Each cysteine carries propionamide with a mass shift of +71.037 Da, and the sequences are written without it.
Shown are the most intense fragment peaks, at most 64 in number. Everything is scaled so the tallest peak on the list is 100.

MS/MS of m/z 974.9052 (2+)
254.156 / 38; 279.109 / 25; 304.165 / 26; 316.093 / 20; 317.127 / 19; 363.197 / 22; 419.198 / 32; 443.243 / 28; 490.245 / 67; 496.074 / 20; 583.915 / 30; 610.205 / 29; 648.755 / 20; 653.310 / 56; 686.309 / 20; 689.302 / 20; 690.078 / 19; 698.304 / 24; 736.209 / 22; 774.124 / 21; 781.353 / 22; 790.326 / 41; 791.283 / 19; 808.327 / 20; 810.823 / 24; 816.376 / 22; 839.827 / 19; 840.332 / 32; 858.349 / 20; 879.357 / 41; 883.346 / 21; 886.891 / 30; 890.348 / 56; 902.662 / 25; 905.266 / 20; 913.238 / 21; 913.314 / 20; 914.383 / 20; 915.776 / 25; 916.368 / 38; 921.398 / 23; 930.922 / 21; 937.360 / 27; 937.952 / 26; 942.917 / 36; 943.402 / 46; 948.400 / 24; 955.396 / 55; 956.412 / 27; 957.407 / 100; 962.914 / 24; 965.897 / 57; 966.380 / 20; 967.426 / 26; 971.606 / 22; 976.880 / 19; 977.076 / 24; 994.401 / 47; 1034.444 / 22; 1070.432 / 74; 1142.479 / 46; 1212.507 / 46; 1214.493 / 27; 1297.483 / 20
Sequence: LGTM(+15.99)SGCAADCQYWER (0.99)
PTMs: oxidation on M4 | Molecular formula: C80H121N23O28S3 | Calculated mass: 1947.7914 Da | Bond coverage: 9 of 15 | From protein: Proteasome subunit beta type-8 (PSMB8, P28062) | Protein positions: 114-129 | Taxon: Homo sapiens | Neutral mass: 1947.796 Da | Termini: one end was not made by the enzyme
Marked peaks:
1070.432  y7
490.245  y3
965.897  precursor-H2O++
653.310  y4
955.396  y6
994.401  b10
1212.507  y9
790.326  b8-H2O
879.357  b9
419.198  b4
304.165  y2
781.353  y5
808.327  b8
966.380  precursor-NH3++
317.127  CAA internal

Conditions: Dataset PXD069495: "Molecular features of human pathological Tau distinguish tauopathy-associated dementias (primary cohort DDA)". Organism: Homo sapiens. Conditions of this sample: material: cerebral cortex; clinical group: chronic traumatic encephalopathy; extract: sarkosyl-insoluble fraction. Proteins were cut into peptides with trypsin. Source instrument: timsTOF Pro.